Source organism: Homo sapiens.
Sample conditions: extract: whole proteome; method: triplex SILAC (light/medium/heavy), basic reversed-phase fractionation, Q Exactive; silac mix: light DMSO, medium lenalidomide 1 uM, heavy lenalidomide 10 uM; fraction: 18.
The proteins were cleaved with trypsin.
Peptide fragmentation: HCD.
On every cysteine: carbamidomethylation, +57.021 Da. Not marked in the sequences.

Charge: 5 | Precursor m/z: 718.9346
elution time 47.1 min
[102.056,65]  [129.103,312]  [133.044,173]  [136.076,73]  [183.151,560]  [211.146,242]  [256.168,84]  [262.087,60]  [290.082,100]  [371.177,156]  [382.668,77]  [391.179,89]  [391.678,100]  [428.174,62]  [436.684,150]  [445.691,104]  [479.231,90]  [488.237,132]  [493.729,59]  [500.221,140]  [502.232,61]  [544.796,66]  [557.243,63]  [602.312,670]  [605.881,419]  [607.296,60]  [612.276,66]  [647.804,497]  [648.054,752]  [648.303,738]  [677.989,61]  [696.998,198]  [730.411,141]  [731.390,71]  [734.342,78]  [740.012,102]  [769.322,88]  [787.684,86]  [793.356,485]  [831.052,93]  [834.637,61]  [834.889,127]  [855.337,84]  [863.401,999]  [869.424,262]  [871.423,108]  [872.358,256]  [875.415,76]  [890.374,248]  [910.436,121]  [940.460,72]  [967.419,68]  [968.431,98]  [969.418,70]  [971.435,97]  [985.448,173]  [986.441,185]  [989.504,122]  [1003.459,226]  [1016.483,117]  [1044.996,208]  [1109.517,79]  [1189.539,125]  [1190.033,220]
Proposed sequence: QKDQECTIPICEGPDACQKDEVCVKPGLCR - 90%
Precursor mass error: +7.6 ppm
Matched intensity: 59%
Cleavages seen: 12 of 29
Species: Homo sapiens
Residues the ladder does not order: Q1-T7, P14-D15, A16-E21, C23-V24, P26-R30
Fragment matches:
[102.056,65] [imm(E)]  [129.103,312] [unknown]  [133.044,173] [imm(C(cam))]  [136.076,73] [unknown]  [183.151,560] [int. IP-28]  [211.146,242] [int. IP]  [256.168,84] [unknown]  [262.087,60] [int. CT]  [290.082,100] [int. EC]  [371.177,156] [int. PIC]  [382.668,77] [unknown]  [391.179,89] [unknown]  [391.678,100] [unknown]  [428.174,62] [unknown]  [436.684,150] [b7-18^2]  [445.691,104] [b7^2]  [479.231,90] [unknown]  [488.237,132] [y4-17]  [493.729,59] [unknown]  [500.221,140] [int. PICE]  [502.232,61] [b8^2]  [544.796,66] [y9^2]  [557.243,63] [int. PICEG]  [602.312,670] [y5]  [605.881,419] [unknown]  [607.296,60] [b10^2]  [612.276,66] [unknown]  [647.804,497] [unknown]  [648.054,752] [unknown]  [648.303,738] [unknown]  [677.989,61] [y17^3]  [696.998,198] [y18^3]  [730.411,141] [y6]  [731.390,71] [unknown]  [734.342,78] [unknown]  [740.012,102] [y19^3]  [769.322,88] [unknown]  [787.684,86] [unknown]  [793.356,485] [y20^3]  [831.052,93] [y21^3]  [834.637,61] [unknown]  [834.889,127] [unknown]  [855.337,84] [unknown]  [863.401,999] [y22^3]  [869.424,262] [unknown]  [871.423,108] [unknown]  [872.358,256] [b7-18]  [875.415,76] [unknown]  [890.374,248] [b7]  [910.436,121] [y15^2]  [940.460,72] [unknown]  [967.419,68] [unknown]  [968.431,98] [unknown]  [969.418,70] [unknown]  [971.435,97] [unknown]  [985.448,173] [b8-18]  [986.441,185] [b8-17]  [989.504,122] [y8]  [1003.459,226] [b8]  [1016.483,117] [y17^2]  [1044.996,208] [y18^2]  [1109.517,79] [y19^2]  [1189.539,125] [y20^2]  [1190.033,220] [y20^2 M+1]